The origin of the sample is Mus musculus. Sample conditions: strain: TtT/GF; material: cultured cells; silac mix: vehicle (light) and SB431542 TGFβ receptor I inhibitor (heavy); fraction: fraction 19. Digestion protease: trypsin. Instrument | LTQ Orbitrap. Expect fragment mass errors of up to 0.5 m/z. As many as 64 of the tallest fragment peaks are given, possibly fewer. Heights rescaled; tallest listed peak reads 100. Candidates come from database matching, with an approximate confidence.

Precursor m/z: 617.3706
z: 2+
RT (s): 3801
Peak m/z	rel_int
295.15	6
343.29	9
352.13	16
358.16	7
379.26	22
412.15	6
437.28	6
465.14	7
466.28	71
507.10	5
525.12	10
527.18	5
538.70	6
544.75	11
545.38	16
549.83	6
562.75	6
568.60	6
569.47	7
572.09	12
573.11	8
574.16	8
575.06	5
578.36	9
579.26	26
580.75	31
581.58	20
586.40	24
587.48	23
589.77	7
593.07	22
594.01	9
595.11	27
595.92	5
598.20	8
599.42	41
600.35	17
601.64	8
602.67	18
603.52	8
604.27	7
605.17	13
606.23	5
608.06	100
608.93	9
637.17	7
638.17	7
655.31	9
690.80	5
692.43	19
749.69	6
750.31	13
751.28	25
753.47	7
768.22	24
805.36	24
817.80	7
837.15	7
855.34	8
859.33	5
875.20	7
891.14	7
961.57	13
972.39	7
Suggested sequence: NGTGVLILSPTR[+6.0201], 0.99
Modifications: a heavy SILAC label on R12
Formula: C47[13C]6H94N16O17
Theoretical neutral mass: 1232.7184 Da
Precursor mass error: +6.7 ppm
Explained intensity: 34%
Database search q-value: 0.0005
Organism: Mus musculus
Measured neutral mass: 1232.727 Da
Order not shown by the fragments: N1-T3, G4-V5, P10-R12
Annotation: 608.06 precursor-18^2+, 466.28 y4, 579.26 y5, 805.36 y7, 379.26 y3, 692.43 y6, 961.57 y9, 750.31 b8-18, 655.31 b7, 855.34 b9, 412.15 b5-17